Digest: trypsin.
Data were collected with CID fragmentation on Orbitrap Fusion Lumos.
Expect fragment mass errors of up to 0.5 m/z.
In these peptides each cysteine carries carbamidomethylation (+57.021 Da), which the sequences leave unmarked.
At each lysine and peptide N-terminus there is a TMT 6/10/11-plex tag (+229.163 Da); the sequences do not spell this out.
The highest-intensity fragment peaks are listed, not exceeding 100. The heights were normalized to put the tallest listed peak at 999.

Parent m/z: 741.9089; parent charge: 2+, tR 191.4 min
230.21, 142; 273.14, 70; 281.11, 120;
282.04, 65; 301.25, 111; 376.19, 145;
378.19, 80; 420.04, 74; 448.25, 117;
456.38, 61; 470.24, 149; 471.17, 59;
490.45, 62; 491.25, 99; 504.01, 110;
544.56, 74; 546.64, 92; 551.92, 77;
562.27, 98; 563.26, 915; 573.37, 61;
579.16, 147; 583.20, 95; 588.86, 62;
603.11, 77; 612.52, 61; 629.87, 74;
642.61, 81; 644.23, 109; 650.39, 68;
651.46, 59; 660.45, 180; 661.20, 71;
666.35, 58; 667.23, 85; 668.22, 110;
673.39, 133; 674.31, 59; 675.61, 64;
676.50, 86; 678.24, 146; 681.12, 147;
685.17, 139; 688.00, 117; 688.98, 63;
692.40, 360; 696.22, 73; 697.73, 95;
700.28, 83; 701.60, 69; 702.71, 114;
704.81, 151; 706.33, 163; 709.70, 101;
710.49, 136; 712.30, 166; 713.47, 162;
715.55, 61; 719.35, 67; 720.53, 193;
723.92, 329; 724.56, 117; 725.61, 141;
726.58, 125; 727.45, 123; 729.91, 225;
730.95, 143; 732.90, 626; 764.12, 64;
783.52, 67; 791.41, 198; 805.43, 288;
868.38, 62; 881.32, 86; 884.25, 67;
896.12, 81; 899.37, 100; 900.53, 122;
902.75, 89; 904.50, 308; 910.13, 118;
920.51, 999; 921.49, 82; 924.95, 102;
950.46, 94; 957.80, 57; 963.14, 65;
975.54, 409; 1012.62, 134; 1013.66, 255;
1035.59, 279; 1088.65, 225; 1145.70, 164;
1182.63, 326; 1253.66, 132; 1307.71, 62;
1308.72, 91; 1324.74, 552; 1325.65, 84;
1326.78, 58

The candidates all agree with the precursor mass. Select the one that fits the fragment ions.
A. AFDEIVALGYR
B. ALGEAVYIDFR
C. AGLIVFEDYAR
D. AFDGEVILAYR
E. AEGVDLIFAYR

A: AFDEIVALGYR.

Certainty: 99%
Labelled peaks: 920.51 (y8) | 563.26 (b3) | 732.90 (parent-H2O++) | 975.54 (b7) | 692.40 (b4) | 1182.63 (y10) | 904.50 (b6) | 805.43 (b5) | 1035.59 (y9) | 1088.65 (b8) | 791.41 (y7) | 1145.70 (b9) | 448.25 (b2) | 301.25 (b1) | 491.25 (y4-NH3) | 562.27 (y5-NH3) | 1308.72 (b10) | 921.49 (y8 13C) | 378.19 (y3-NH3) | 273.14 (a1)